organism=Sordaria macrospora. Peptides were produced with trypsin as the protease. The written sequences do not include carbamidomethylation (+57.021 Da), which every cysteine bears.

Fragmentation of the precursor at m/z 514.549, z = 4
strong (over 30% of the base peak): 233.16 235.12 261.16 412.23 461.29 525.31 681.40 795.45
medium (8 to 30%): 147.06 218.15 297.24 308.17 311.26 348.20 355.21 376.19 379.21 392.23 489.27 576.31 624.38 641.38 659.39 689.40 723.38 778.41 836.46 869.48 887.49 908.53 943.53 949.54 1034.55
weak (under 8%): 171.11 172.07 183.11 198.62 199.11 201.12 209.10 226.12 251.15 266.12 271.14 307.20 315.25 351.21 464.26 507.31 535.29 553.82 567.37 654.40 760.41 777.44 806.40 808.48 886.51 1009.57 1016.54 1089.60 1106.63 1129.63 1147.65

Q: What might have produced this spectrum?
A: IFLDPHLLPTLNGVLGHAK, very high

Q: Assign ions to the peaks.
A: 171.11: LG internal, 172.07: NG internal, 199.11: PT internal, 201.12: y2-NH3, 209.10: HA internal, 218.15: y2, 233.16: a2, 235.12: PH internal, 251.15: HL internal, 261.16: b2, 266.12: GHA internal, 271.14: NGV internal, 308.17: LGH internal, 348.20: PHL internal, 355.21: y3, 376.19: FLD internal, 379.21: LGHA internal, 412.23: y4, 461.29: PHLL internal, 489.27: b4, 525.31: y5, 553.82: y11 2+, 624.38: y6, 659.39: PHLLPT internal, 681.40: y7, 723.38: b6, 778.41: y8-NH3, 795.45: y8, 836.46: b7, 908.53: y9, 949.54: b8, 1009.57: y10, 1089.60: y11-NH3, 1106.63: y11, 1129.63: b10-H2O, 1147.65: b10

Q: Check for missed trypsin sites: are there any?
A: None were missed.

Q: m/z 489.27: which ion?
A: Assignment for m/z 489.27: b4, i.e. the first 4 residues (IFLD), charge 1+.